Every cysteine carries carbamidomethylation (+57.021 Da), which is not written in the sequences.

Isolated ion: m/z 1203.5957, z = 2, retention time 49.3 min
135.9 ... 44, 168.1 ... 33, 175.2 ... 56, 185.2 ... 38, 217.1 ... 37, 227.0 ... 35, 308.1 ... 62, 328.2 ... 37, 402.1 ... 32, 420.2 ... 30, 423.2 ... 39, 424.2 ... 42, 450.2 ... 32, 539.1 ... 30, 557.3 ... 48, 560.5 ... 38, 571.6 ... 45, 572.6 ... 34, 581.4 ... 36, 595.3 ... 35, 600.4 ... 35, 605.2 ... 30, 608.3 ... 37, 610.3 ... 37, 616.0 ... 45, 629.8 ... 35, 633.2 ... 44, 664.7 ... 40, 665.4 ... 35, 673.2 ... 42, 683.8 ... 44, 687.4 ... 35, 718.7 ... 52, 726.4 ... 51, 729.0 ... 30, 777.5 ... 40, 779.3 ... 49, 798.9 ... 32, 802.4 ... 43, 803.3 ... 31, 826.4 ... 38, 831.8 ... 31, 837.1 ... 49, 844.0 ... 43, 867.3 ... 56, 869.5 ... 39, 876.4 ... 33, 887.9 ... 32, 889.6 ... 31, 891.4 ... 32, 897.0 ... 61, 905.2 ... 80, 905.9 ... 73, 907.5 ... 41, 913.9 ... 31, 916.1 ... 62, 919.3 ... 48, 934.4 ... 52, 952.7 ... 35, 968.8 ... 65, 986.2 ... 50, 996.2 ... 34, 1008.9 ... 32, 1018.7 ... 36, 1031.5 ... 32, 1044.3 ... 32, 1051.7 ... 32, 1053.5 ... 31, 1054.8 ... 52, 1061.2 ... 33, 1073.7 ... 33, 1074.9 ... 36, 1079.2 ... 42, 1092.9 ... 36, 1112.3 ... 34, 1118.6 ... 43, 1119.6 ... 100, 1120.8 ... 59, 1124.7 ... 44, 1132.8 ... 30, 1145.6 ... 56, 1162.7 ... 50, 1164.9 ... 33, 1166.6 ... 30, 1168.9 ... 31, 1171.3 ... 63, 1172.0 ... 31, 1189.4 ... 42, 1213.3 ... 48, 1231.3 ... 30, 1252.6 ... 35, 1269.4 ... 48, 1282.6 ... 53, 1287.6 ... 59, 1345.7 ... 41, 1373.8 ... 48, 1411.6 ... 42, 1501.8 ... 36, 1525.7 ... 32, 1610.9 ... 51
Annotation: 1119.6 = y11, 560.5 = y11++, 1282.6 = y12 +Y, 1610.9 = y16, 1118.6 = y21++, 308.1 = b3 +AVH, 423.2 = b4 +D, 1053.5 = b10, 1287.6 = b12 +AY, 907.5 = b8-H2O, 1120.8 = y11 M+1
Peptide: AVHDM(+15.99)IIEAGAYPSPLGYGGFPK (0.99)
Mods: oxidation on M5
Calculated monoisotopic mass: 2405.1726 Da
Mass error: +1.8 ppm
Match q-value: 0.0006
Observed mass: 2405.177 Da
Order not fixed by the main ion series: A1-V2, M5-I7, E8-G10, P13-K23

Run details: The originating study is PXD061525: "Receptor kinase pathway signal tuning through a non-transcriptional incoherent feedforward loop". Species sampled: Arabidopsis thaliana. Experimental condition: treatment: CLE45 peptide; material: roots; dose: 20 nM; time: 3 h treatment; extract: anti-GFP immunoprecipitate, gel lane 15-250 kDa. Digestion was done with trypsin. Measured on Orbitrap Fusion. Low-resolution MS/MS; allow 0.5 m/z on fragment masses.